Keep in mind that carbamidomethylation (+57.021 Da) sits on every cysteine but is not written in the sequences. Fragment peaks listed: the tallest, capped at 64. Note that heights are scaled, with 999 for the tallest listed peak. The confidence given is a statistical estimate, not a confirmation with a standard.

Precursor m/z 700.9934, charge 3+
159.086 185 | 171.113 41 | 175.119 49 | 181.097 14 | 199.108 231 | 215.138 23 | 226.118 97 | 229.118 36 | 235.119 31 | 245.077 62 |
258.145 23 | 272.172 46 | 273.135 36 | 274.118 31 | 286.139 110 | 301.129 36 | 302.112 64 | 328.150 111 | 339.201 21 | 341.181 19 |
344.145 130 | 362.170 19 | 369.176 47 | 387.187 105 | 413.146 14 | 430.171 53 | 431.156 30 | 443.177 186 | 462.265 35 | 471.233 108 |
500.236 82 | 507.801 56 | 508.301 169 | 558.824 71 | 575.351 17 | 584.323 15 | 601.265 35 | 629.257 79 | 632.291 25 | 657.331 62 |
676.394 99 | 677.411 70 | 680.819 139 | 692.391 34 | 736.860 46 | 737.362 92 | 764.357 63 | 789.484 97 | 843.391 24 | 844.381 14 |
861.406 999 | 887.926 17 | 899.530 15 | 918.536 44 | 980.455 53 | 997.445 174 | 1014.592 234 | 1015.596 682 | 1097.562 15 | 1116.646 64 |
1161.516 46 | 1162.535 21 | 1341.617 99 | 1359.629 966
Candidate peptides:
- (+42.01)-GVEDWIPTYHPSGTSGAER (0.99)
Molecular formula: C92H133N25O32
Monoisotopic mass: 2099.9548 Da
Matched intensity: 52%
Backbone bonds with an ion: 8 of 18
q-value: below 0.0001
Species: Sordaria macrospora
Measured neutral mass: 2099.958 Da
Peaks accounted for: a2 at 171.113, y1 at 175.119, b2-H2O at 181.097, b2 at 199.108, int. VE at 229.118, int. HP at 235.119, int. ED at 245.077, int. YH-CO at 273.135, int. DW-CO at 274.118, int. YH at 301.129, int. DW at 302.112, b3 at 328.150, int. VED at 344.145, int. PTY at 362.170, int. EDW-H2O at 413.146, int. EDW at 431.156, b4 at 443.177, a5 at 601.265, b5 at 629.257, y14++ at 736.860, y8 at 764.357, y9-H2O at 843.391, y9-NH3 at 844.381, y9 at 861.406, y10-H2O at 980.455, y13-H2O at 1341.617, y13 at 1359.629

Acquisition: The specimen is from Sordaria macrospora. Mycelium ground in liquid nitrogen, buffer extraction, ethanol precipitation, trypsin or GluC digestion; fractionated peptides on Ultimate 3000 nanoLC with Q Exactive HF, or unfractionated on Orbitrap Fusion Lumos for label-free quantification and PRM; PEAKS searches. Conditions of this sample: strain: R19027 (wild type); genotype: wild type; genome: PRJNA391581; material: mycelium; time: 7 days; medium: BMM liquid medium; method: trypsin digestion, pH 8. Peptides were produced with trypsin as the protease.